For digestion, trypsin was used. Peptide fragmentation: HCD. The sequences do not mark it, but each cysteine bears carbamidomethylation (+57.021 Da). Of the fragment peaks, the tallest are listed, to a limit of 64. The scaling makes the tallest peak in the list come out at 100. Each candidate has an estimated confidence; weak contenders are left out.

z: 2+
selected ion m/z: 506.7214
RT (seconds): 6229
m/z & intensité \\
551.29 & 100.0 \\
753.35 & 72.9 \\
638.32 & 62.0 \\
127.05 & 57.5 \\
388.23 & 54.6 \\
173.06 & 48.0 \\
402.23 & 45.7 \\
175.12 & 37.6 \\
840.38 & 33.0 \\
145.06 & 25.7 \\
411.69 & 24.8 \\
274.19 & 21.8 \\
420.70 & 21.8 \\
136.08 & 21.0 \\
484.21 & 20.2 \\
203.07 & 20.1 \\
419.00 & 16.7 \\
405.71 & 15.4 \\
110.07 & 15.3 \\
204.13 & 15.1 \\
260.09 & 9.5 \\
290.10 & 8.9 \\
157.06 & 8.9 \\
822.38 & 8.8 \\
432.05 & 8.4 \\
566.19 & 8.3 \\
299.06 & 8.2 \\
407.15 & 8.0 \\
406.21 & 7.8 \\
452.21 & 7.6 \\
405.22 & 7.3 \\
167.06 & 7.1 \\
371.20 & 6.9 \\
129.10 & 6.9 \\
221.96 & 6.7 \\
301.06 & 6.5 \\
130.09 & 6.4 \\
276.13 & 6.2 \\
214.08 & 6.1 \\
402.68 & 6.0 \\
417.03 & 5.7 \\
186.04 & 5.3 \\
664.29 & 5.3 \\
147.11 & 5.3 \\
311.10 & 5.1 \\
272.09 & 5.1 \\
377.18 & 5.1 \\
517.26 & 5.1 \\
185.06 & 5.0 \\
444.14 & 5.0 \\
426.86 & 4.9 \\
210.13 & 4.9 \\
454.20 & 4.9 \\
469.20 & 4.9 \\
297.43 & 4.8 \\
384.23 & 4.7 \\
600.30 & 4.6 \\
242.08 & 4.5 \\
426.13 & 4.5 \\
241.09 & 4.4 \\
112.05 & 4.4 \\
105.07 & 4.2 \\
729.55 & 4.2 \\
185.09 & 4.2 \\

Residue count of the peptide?
Residue count: 9.

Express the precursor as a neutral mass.
Evaluating 2 × (m/z − 1.00728) gives 1011.428 Da.

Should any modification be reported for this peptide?
Yes. On the peptide: deamidation on N4.

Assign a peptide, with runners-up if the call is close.
GDSN[+0.9840]SYNVR
Assignment confidence: 99%

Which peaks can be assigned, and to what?
136.08,imm Y
145.06,a2
173.06,b2
175.12,y1
185.06,int(DS-18)
203.07,int(DS)
242.08,b3-18
260.09,b3
272.09,int(SN[+0.9840]S-18)
274.19,y2
290.10,int(SN[+0.9840]S)
371.20,y3-17
377.18,y6(2+)
388.23,y3
411.69,y7-18(2+)
420.70,y7(2+)
444.14,b5-18
469.20,y8-18(2+)
551.29,y4
638.32,y5
753.35,y6
822.38,y7-18
840.38,y7